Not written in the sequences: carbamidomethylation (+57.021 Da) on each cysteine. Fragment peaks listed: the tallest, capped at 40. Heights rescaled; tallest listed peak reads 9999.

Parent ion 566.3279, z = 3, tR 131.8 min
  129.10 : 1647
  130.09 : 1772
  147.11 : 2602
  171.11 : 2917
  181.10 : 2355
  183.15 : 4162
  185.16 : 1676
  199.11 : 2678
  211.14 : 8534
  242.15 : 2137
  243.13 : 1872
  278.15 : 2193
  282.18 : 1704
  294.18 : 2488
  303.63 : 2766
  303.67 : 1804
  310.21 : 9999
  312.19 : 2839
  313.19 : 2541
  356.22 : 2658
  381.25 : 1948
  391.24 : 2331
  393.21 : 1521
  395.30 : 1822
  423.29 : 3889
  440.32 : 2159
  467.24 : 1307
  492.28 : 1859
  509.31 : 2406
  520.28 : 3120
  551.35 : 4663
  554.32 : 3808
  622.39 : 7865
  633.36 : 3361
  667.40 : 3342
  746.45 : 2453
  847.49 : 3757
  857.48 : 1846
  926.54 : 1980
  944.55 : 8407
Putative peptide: PLVIQAMPTLIELMK (very high, 99%)
Molecular formula: C78H137N17O20S2
Theoretical neutral mass: 1695.9667 Da
Mass error: -2.9 ppm
Intensity explained: 83%
Protein's organism: Homo sapiens
Precursor neutral mass: 1695.962 Da
Fragment ions:
- 129.10: y1-H2O
- 130.09: y1-NH3
- 147.11: y1
- 171.11: int PT-CO
- 181.10: int PT-H2O
- 183.15: a2
- 199.11: int PT
- 211.14: b2
- 242.15: int IQ
- 243.13: int IE
- 278.15: y2
- 294.18: int PTL-H2O
- 310.21: b3
- 312.19: int PTL
- 313.19: int IQA
- 356.22: int LIE
- 391.24: y3
- 395.30: a4
- 423.29: b4
- 520.28: y4
- 551.35: b5
- 554.32: int PTLIE
- 622.39: b6
- 633.36: y5
- 667.40: int PTLIEL
- 746.45: y6
- 847.49: y7
- 926.54: y8-H2O
- 944.55: y8

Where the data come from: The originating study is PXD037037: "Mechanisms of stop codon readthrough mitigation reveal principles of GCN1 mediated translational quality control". Species in the dataset: Caenorhabditis elegans and Homo sapiens. For digestion, trypsin was used. How were the spectra acquired? On Q Exactive HF, using HCD.